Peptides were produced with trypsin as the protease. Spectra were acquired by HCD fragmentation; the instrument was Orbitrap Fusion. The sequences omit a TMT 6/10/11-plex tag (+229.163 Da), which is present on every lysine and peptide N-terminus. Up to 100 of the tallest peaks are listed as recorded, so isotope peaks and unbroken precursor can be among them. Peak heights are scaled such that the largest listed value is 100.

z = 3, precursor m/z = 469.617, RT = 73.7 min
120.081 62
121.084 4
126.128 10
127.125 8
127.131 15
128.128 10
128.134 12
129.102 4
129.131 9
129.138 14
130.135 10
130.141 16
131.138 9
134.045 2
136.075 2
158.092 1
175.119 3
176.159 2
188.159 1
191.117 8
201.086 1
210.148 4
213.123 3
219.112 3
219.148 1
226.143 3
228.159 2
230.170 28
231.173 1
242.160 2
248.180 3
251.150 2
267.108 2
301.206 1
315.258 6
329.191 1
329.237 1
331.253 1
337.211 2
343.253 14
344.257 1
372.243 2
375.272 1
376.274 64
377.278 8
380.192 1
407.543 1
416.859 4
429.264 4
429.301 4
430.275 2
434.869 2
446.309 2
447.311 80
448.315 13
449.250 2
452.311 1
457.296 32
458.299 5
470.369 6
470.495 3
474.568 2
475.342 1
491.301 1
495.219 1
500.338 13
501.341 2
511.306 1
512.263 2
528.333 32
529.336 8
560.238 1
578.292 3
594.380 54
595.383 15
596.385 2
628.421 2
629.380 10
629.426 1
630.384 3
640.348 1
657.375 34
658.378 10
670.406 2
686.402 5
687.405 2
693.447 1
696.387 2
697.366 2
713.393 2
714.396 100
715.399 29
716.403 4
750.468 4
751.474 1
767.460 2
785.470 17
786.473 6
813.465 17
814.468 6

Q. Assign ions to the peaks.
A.
376.274 → y1
447.311 → y2
594.380 → y3
693.447 → y4
750.468 → y5
343.253 → b1
457.296 → b2
528.333 → b3
657.375 → b4
714.396 → b5
813.465 → b6
511.306 → b3-NH3
640.348 → b4-NH3
696.387 → b5-H2O
697.366 → b5-NH3
315.258 → a1
429.301 → a2
500.338 → a3
629.380 → a4
686.402 → a5
785.470 → a6
191.117 → int. FA-CO
201.086 → int. AE
219.112 → int. FA
120.081 → Imm-F
230.170 → whole tag
126.128 → reporter ion
127.125 → reporter ion
127.131 → reporter ion
128.128 → reporter ion
128.134 → reporter ion
129.131 → reporter ion
129.138 → reporter ion
130.135 → reporter ion
130.141 → reporter ion
131.138 → reporter ion
121.084 → Imm-F isotope
231.173 → whole tag isotope
344.257 → b1 isotope
377.278 → y1 isotope
448.315 → y2 isotope
458.299 → b2 isotope
501.341 → a3 isotope
529.336 → b3 isotope
595.383 → y3 isotope
596.385 → y3 2nd isotope
630.384 → a4 isotope
658.378 → b4 isotope
687.405 → a5 isotope
715.399 → b5 isotope
716.403 → b5 2nd isotope
751.474 → y5 isotope
786.473 → a6 isotope
814.468 → b6 isotope

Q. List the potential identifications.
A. LNAEGVFAK - firm, 99%

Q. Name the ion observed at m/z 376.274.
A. The ion observed at m/z 376.274 is y1. It represents the last residue (K), charge 1+.

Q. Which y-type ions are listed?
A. y1, y2, y3, y4 and y5.

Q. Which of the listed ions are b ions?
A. b1, b2, b3, b4, b5 and b6.